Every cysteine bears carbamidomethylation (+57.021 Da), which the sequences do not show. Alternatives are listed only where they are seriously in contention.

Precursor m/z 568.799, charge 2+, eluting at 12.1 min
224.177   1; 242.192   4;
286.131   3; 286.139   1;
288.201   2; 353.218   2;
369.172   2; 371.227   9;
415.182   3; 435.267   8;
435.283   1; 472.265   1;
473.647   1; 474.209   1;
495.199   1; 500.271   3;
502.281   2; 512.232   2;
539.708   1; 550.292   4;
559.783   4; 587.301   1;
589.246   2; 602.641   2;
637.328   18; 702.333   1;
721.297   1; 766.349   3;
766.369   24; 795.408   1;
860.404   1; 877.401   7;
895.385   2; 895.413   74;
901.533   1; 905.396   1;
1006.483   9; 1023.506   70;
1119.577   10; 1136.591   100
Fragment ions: 288.201: y_2+ +LR, 435.267: y_3+ +F, 550.292: y_4+ +D, 637.328: y_5+ +S, 766.369: y_6+ +E, 895.413: y_7+ +E, 1023.506: y_8+ +K, 371.227: b_3+ +IKE, 500.271: b_4+ +E, 587.301: b_5+ +S, 702.333: b_6+ +D, 877.401: y_7-H2O+, 1006.483: y_8-NH3+, 224.177: b_2-H2O+, 353.218: b_3-H2O+, 1136.591: parent+
Best match: IKEESDFLR
How sure: near certain
Lower-ranked matches: none found
Molecular formula: C50H81N13O17; Matched intensity: 86%; Bonds covered: 7 of 8

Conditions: The biological material was derived from Akkermansia muciniphila ATCC BAA-835. Sample details: strain: ATCC BAA-835; treatment: monoculture; medium: BHI base medium; material: cell pellet; time: 24 h. The enzyme used for digestion was trypsin. Instrument: timsTOF Pro.